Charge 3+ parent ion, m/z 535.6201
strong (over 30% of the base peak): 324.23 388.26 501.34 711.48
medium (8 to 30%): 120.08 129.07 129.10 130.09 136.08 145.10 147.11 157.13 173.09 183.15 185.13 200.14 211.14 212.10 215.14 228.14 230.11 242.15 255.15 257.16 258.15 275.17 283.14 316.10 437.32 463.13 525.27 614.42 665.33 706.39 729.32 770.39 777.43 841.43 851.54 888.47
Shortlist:
- GATALEM(ox)GM(ox)PLLLQK	very high
Molecular formula: C69H121N17O22S2
Measured neutral mass: 1603.838 Da
Identified fragments: b2 = 129.07; y1-H2O = 129.10; y1-NH3 = 130.09; AT-CO internal = 145.10; y1 = 147.11; AL-CO internal = 157.13; AT internal = 173.09; PL-CO internal = 183.15; AL internal = 185.13; PL internal = 211.14; b3-H2O = 212.10; b3 = 230.11; LQ internal = 242.15; y2-H2O = 257.16; y2-NH3 = 258.15; y2 = 275.17; b4-H2O = 283.14; PLL internal = 324.23; y3 = 388.26; PLLL internal = 437.32; y4 = 501.34; b6-H2O = 525.27; y5 = 614.42; y6 = 711.48; b8-H2O = 729.32; y8-CH4SO = 851.54

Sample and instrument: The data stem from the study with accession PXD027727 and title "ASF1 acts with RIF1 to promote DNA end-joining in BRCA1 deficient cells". Species sampled: Homo sapiens. The sample: strain: HEK293T; material: cells; genotype: SFB tag knock-in at endogenous RIF1 N-terminus; treatment: bait: SFB-RIF1; extract: chromatin fraction, tandem affinity purification. Enzymatic digestion was performed using trypsin. Spectra were recorded on Q Exactive HF using HCD fragmentation.